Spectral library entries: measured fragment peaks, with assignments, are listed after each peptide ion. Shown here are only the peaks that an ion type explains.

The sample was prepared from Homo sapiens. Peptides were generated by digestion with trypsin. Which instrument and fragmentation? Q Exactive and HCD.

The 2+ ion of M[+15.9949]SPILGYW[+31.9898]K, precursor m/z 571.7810
84.081 10 immonium K-NH3
86.097 35 immonium L/I
129.102 13 y1-H2O
130.086 9 y1-NH3
136.076 9 immonium Y
147.113 20 y1
171.076 10 b2-CH4SO
207.080 100 a2
235.075 68 b2
324.228 10 int(PIL)
348.155 12 y2-NH3
365.182 18 y2
454.744 21 y7 2+
489.256 18 y8-H2O 2+
528.245 11 y3
585.268 79 y4
698.351 91 y5
811.428 21 y6
908.489 95 y7
995.520 9 y8
How sure: fairly confident, 90%

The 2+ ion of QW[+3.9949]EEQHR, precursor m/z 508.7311
84.045 17 immonium E-H2O
101.071 17 a1
102.055 5 immonium E
110.072 6 immonium H
112.087 7 immonium R-NH3
175.119 42 y1
259.093 3 int(EE)
276.139 3 y4-H2O 2+
301.130 18 b2-H2O
302.113 23 b2-NH3
312.178 29 y2
340.659 8 y5-H2O 2+
423.211 4 y3-NH3
430.172 4 b3-H2O
431.156 9 b3-NH3
436.188 6 y6-NH3 2+
440.237 28 y3
499.726 100 prec-H2O 2+
500.221 82 prec-NH3 2+
551.268 5 y4-H2O
552.257 3 y4-NH3
559.216 3 b4-H2O
560.198 3 b4-NH3
569.280 33 y4
680.312 8 y5-H2O
681.300 6 y5-NH3
687.271 3 b5-H2O
698.322 56 y5
825.314 3 b6-NH3
871.369 6 y6-NH3
888.395 6 y6
How sure: fairly confident, 90%